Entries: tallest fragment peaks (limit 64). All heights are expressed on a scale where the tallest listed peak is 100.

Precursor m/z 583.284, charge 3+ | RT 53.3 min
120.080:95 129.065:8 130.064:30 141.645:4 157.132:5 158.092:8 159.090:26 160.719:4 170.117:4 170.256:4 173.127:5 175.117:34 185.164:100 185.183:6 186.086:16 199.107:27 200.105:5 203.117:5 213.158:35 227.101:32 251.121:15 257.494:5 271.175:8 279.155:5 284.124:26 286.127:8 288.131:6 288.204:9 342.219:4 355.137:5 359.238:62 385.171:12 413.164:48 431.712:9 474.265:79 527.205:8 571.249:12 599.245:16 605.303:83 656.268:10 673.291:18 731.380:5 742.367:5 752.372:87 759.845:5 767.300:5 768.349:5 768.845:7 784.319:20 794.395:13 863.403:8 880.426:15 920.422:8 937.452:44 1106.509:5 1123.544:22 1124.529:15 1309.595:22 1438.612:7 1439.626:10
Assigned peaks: 175.117 [y1+ +R], 288.204 [y2+ +L], 359.238 [y3+ +A], 474.265 [y4+ +D], 605.303 [y5+ +M], 752.372 [y6+ +F], 880.426 [y7+ +Q], 937.452 [y8+ +G], 1123.544 [y9+ +W], 1309.595 [y11+ +GE], 768.349 [y13++ +PE], 213.158 [b2+ +IV], 158.092 [y1-NH3+], 271.175 [y2-NH3+], 863.403 [y7-NH3+], 431.712 [y7-H2O++], 920.422 [y8-NH3+], 1106.509 [y9-NH3+], 759.845 [y13-NH3++], 185.164 [a2+], 186.086 [internal-GQ], 199.107 [internal-PE-CO], 227.101 [internal-PE], 284.124 [internal-PEG], 413.164 [internal-PEGE], 599.245 [internal-PEGEW], 656.268 [internal-PEGEWG], 120.080 [imm F], 159.090 [imm W], 768.845 [y13++ iso1]
Candidate: IVPEGEWGQFMDALR (secure)
PTMs: none
Formula: C79H118N20O23S
Calculated mass: 1746.8399 Da
Matched intensity: 79%
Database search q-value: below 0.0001
Protein: RNA cytosine C(5)-methyltransferase NSUN2 (NSUN2, Q08J23)
Organism: Homo sapiens

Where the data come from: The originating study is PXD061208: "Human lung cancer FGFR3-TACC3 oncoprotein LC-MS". Derived from Homo sapiens. Sample conditions: strain: A549; material: cell lysate immunoprecipitate; extract: anti-FLAG immunoprecipitation. The protease here was trypsin. The measurements used Orbitrap Exploris 480 as the mass spectrometer and HCD for fragmentation.